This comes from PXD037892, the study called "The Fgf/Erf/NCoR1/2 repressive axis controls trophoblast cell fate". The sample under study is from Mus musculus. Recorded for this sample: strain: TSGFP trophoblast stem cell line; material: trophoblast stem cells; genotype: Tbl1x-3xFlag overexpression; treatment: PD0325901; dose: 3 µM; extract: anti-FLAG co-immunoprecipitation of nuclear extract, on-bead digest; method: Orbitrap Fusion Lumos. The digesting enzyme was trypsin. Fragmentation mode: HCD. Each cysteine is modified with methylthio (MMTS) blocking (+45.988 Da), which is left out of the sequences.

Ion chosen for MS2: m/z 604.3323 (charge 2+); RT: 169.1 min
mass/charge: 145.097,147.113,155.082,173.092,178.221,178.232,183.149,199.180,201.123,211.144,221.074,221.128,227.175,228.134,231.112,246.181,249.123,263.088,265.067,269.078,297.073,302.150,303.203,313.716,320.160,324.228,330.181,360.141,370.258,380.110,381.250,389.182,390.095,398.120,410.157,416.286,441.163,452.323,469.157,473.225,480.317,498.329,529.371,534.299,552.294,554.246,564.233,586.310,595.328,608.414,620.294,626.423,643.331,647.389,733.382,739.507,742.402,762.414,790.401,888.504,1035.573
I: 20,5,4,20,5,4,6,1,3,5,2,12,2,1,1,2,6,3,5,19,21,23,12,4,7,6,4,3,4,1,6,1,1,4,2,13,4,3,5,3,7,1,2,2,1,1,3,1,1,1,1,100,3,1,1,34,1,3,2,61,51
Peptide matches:
1. ATFCLPILGVK: 99%
Modified residues: only the fixed ones
Precursor error: -0.4 ppm
Matched intensity: 90%
Bonds covered: 9 of 10
From protein: Ribosome biogenesis protein NSA2 homolog (Nsa2, Q9CR47)
Location: 190-200
Species: Mus musculus
Precursor neutral mass: 1206.650 Da
Matched peaks: 626.423 = y6, 888.504 = y8, 1035.573 = y9, 739.507 = y7, 302.150 = b3-H2O, 297.073 = int(FC), 173.092 = b2, 145.097 = a2, 269.078 = int(FC-CO), 416.286 = y4, 303.203 = y3, 221.128 = int(TF-CO), 480.317 = int(PILGV), 320.160 = b3, 324.228 = int(LPI), 249.123 = int(TF), 183.149 = int(LP-CO), 381.250 = int(PILG), 147.113 = y1, 211.144 = int(LP), 469.157 = b4, 398.120 = int(TFC), 155.082 = b2-H2O, 313.716 = y6 2+, 370.258 = y7 2+, 441.163 = a4, 360.141 = int(CLP), 473.225 = int(CLPI), 263.088 = int(CL), 564.233 = b5-H2O, 529.371 = y5, 410.157 = int(FCL), 227.175 = int(IL), 246.181 = y2, 199.180 = int(IL-CO), 595.328 = prec-H2O 2+, 380.110 = int(TFC-H2O), 231.112 = int(TF-H2O)